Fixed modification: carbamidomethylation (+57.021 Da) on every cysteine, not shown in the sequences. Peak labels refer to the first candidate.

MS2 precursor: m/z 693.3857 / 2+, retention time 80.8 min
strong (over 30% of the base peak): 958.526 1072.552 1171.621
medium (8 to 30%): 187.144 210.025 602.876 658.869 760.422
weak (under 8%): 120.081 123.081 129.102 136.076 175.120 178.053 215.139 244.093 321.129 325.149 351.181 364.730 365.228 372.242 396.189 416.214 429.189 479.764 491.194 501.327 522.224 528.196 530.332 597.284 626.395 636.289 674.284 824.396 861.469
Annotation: y1 +R 175.120 | y4 +ELI 530.332 | y6 +TE 760.422 | y7 +T 861.469 | y8 +P 958.526 | y8^2+ 479.764 | y10 +VN 1171.621 | b2 +TI 215.139 | a2 187.144
Peptide: TIVNPTTEELIR
Probability correct: 99%
Chemical formula: C60H104N16O21
Explained intensity: 60%
Cleavages seen: 6 of 11
From protein: PNPLA domain-containing protein (CHLRE_17g699100v5, A0A2K3CNU4)
Residues: 433-444
Neutral mass: 1384.757 Da

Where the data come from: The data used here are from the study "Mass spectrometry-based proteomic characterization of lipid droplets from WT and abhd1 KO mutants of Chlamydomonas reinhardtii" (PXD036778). Taxon: Chlamydomonas reinhardtii. Sample details: material: isolated lipid droplets; treatment: nitrogen starvation; genotype: abhd1-1 knockout. Peptides were generated by digestion with trypsin. Run on Q Exactive HF.